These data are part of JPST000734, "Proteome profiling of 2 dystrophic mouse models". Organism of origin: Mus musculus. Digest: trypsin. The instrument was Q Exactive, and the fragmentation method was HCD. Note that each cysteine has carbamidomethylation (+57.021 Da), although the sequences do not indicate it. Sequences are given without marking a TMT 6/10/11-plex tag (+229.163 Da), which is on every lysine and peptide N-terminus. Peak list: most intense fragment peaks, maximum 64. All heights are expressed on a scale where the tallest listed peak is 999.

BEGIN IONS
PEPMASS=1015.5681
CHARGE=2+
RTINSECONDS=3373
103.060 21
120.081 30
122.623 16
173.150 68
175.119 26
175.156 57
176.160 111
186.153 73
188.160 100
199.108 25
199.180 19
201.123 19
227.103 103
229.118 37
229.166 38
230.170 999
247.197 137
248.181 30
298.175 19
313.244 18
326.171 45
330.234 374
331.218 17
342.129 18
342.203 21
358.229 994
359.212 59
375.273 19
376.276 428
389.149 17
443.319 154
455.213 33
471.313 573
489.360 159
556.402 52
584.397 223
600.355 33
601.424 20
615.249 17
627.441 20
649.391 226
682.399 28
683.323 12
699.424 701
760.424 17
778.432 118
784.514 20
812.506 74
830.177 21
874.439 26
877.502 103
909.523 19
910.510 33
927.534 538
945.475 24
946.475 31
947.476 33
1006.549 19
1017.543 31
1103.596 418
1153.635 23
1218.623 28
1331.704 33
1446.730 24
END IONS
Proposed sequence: QLLDLDPEVECLK - 99%
Molecular formula: C84[13C]8H154N18[15N]2O28S
Theoretical neutral mass: 2029.1171 Da
Explained intensity: 86%
Bond coverage: 12 of 12
Order not shown by the fragments: none
Peak annotations:
199.108: internal PE-CO
201.123: internal LD-CO
227.103: internal PE
229.118: internal LD
230.170: intact tag
326.171: internal LDP
330.234: a1
342.129: internal DPE
342.203: internal LLD
358.229: b1
376.276: y1
389.149: internal VEC
443.319: a2
455.213: internal LDPE
471.313: b2
489.360: y2
556.402: a3
584.397: b3
649.391: y3
682.399: b4-NH3
699.424: b4
760.424: y4-H2O
778.432: y4
784.514: a5
812.506: b5
877.502: y5
909.523: b6-H2O
910.510: b6-NH3
927.534: b6
1006.549: y6
1103.596: y7
1153.635: b8
1218.623: y8
1331.704: y9
1446.730: y10